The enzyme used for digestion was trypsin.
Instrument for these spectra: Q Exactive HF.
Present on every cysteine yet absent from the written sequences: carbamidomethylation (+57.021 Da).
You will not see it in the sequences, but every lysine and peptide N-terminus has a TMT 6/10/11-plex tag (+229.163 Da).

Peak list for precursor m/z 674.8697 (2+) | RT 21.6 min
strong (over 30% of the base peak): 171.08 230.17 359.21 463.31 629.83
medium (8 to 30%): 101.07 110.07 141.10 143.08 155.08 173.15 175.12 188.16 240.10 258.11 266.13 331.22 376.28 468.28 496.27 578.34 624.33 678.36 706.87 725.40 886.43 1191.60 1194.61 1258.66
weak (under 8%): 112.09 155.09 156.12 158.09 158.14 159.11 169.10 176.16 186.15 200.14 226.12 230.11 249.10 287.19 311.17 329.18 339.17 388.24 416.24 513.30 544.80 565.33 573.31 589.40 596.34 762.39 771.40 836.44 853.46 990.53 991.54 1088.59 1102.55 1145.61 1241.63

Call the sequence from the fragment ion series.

The precursor has m/z 674.8697 and charge 2+, which gives a neutral mass of 1347.725 Da.

We read the y series from the C-terminus, starting from water plus a proton (19.018):
y1 376.28: +357.26 = K(+229.16)
y2 463.31: +87.03 = S
y3 578.34: +115.03 = D
y4 725.40: +147.06 = F
y5 853.46: +128.06 = Q
y6 990.53: +137.07 = H
The last y ion falls 358.20 short of MH+, which corresponds to E with the terminal +229.16

With a proton (1.007) as the starting point, the b ladder from the N-terminus reads:
b1 359.21: +358.20 = E with the terminal +229.16
b2 496.27: +137.06 = H
b3 624.33: +128.06 = Q
b4 771.40: +147.07 = F
b5 886.43: +115.03 = D
Gap from the last b ion to MH+ - H2O: 444.29 = a gap consistent with K(+229.16) + S

So the match is EHQFDSK, and its mass works out to 1347.719 Da.

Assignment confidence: secure, 99%
Assigned peaks: 101.07 = imm(Q); 110.07 = imm(H); 230.17 = whole tag; 331.22 = a1; 359.21 = b1; 376.28 = y1; 463.31 = y2; 468.28 = a2; 496.27 = b2; 578.34 = y3; 596.34 = a3; 624.33 = b3; 725.40 = y4; 771.40 = b4; 836.44 = y5-NH3; 853.46 = y5; 886.43 = b5; 990.53 = y6